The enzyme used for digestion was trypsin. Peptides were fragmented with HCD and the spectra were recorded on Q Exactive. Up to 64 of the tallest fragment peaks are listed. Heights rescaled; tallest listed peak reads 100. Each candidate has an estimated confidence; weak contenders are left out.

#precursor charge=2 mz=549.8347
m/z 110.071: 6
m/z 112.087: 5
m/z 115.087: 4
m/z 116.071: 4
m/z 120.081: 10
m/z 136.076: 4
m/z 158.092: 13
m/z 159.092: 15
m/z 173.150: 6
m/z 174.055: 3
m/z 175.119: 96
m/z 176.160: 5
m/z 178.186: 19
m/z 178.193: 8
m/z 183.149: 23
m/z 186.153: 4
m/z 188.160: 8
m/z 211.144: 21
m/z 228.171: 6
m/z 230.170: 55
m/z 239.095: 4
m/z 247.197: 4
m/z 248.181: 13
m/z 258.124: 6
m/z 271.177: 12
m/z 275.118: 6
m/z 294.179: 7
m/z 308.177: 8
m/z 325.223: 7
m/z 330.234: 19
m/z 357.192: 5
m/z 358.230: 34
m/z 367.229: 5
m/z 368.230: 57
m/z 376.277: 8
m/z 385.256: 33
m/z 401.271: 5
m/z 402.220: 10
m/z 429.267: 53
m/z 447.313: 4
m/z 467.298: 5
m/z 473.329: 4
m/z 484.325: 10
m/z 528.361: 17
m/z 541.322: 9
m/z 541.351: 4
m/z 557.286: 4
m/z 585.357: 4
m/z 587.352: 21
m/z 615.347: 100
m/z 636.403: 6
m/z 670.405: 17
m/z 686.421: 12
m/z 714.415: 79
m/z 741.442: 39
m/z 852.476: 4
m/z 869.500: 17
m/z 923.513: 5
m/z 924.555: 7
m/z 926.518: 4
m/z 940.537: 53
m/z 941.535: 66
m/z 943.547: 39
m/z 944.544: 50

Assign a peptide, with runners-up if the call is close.
[TMT6plex]-QAWVPLR
How sure: 98%

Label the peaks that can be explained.
175.119  y1 +R
385.256  y3 +PL
484.325  y4 +V
670.405  y5 +W
741.442  y6 +A
358.230  b1 +[TMT6plex]-Q
429.267  b2 +A
615.347  b3 +W
714.415  b4 +V
924.555  b6 +PL
158.092  y1-NH3
271.177  y2-NH3
368.230  y3-NH3
467.298  y4-NH3
330.234  a1
401.271  a2
587.352  a3
686.421  a4
541.322  parent-NH3++
183.149  internal-PL-CO
211.144  internal-PL
258.124  internal-AW
357.192  internal-AWV
112.087  immonium R-NH3
159.092  immonium W
230.170  whole tag

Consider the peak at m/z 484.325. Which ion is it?
m/z 484.325 is labelled y4, which refers to the last 4 residues (VPLR), charge 1+.

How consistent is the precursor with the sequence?
Against the calculated m/z of 549.8347, the error is 0.0 ppm.

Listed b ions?
b1, b2, b3, b4 and b6.

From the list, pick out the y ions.
y1, y3, y4, y5 and y6.